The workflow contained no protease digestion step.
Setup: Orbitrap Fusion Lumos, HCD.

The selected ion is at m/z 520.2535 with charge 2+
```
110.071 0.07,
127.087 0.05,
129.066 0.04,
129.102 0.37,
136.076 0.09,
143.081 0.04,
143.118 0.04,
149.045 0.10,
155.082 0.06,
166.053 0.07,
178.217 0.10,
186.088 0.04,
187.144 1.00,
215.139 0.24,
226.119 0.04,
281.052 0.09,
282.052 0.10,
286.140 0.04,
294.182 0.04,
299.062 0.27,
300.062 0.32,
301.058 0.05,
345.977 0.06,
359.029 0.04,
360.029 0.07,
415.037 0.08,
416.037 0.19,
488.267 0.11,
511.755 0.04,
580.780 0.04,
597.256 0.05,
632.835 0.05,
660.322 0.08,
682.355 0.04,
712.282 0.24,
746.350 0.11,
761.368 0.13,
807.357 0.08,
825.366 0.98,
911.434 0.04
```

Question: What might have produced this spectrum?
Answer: TIIDKSSEM[Oxidation] (confidence 99%)

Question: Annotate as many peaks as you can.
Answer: {"y1+": 166.053, "a2+": 187.144, "b2+": 215.139, "y5+": 597.256, "y6+": 712.282, "y7-CH4SO+": 761.368, "y7-H2O+": 807.357, "y7+": 825.366}

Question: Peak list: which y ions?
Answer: y1, y5, y6 and y7.

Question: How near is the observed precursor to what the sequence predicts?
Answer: Expected m/z 520.2524; deviation +2.0 ppm.

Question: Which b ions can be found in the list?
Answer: b2.

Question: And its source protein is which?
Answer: 2-oxoglutarate dehydrogenase-like, mitochondrial (OGDHL, Q9ULD0), residues 279 to 287.